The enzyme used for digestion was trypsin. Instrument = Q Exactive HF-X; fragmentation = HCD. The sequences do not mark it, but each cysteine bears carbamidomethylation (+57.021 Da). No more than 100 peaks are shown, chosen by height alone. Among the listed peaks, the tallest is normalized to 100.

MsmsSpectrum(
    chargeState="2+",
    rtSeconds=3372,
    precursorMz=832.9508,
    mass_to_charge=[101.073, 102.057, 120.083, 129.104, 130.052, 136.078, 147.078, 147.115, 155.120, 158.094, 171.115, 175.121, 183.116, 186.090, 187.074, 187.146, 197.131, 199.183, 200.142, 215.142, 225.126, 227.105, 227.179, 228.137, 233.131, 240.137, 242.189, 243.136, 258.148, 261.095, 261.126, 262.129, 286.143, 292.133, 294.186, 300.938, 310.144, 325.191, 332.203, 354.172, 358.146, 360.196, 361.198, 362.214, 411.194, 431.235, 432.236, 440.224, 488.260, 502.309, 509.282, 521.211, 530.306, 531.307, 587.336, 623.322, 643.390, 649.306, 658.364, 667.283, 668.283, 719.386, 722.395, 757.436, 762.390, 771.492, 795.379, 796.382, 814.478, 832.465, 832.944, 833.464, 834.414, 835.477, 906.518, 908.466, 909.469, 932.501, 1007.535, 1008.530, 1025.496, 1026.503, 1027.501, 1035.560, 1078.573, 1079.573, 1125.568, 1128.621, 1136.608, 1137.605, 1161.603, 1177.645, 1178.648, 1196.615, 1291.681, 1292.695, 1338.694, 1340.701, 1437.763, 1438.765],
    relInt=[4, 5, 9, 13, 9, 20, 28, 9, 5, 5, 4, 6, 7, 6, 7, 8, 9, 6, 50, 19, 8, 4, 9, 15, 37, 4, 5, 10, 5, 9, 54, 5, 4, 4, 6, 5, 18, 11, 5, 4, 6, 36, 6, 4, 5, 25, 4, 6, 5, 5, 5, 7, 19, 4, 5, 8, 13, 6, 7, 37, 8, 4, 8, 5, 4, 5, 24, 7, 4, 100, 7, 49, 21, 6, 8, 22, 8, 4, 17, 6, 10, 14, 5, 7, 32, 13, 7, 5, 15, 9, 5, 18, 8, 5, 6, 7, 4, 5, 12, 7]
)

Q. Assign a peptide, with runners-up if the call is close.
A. NLPYVAVLKPEMYQ
Reliability: 99%

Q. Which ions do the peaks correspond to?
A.
101.073 → immonium Q
102.057 → immonium E
130.052 → y1-NH3
136.078 → immonium Y
147.078 → y1
200.142 → a2
228.137 → b2
292.133 → y2-H2O
310.144 → y2
325.191 → b3
358.146 → int(PEM)
360.196 → int(PYV)
361.198 → int(PYV) isotope
431.235 → int(PYVA)
432.236 → int(PYVA) isotope
488.260 → b4
521.211 → int(PEMY)
530.306 → int(PYVAV)
531.307 → int(PYVAV) isotope
643.390 → int(PYVAVL)
658.364 → b6
667.283 → y5
668.283 → y5 isotope
719.386 → y12(2+)
757.436 → b7
795.379 → y6
796.382 → y6 isotope
832.944 → precursor(2+)
908.466 → y7
909.469 → y7 isotope
1007.535 → y8
1008.530 → y8 isotope
1078.573 → y9
1079.573 → y9 isotope
1177.645 → y10
1178.648 → y10 isotope
1340.701 → y11
1437.763 → y12
1438.765 → y12 isotope

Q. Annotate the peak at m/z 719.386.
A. Assignment for m/z 719.386: y12(2+), i.e. the last 12 residues (PYVAVLKPEMYQ), charge 2+.

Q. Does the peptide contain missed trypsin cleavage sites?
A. Zero missed sites.

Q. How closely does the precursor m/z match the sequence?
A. The theoretical value, m/z 832.9395, yields a relative error of +13.6 ppm.